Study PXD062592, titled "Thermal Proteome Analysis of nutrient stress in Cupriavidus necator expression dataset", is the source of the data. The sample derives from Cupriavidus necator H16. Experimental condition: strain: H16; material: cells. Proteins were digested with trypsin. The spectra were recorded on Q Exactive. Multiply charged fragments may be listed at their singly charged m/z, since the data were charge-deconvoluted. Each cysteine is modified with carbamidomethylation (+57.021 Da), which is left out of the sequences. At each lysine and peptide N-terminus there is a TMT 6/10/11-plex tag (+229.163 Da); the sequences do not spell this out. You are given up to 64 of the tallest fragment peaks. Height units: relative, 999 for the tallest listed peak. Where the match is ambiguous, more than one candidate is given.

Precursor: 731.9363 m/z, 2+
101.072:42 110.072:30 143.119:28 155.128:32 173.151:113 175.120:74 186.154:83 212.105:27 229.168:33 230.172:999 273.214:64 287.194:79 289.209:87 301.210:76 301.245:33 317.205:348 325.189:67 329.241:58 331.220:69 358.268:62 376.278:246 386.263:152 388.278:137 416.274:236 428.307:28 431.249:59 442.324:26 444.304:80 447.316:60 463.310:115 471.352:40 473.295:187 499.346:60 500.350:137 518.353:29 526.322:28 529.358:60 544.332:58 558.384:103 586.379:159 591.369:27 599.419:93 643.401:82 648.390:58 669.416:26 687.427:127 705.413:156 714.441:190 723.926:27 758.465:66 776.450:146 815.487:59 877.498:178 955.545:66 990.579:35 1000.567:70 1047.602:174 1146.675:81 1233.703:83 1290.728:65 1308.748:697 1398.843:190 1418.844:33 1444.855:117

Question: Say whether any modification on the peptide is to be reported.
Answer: No, none to report.

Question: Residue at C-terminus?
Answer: Lysine (K)

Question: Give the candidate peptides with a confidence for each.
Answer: SVGLTAGGQSK
Confidence: 0.99

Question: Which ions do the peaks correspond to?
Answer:
immonium Q 101.07
intact tag 230.17
a(1) 289.21
b(1) 317.21
y(1)-H2O 358.27
y(1) 376.28
a(2) 388.28
b(2) 416.27
y(2) 463.31
b(3) 473.30
a(4) 558.38
b(4) 586.38
y(3) 591.37
y(4) 648.39
b(5)-H2O 669.42
b(5) 687.43
y(5) 705.41
b(6) 758.47
y(6) 776.45
b(7) 815.49
y(7) 877.50
y(8) 990.58
b(9) 1000.57
y(9) 1047.60
y(10) 1146.68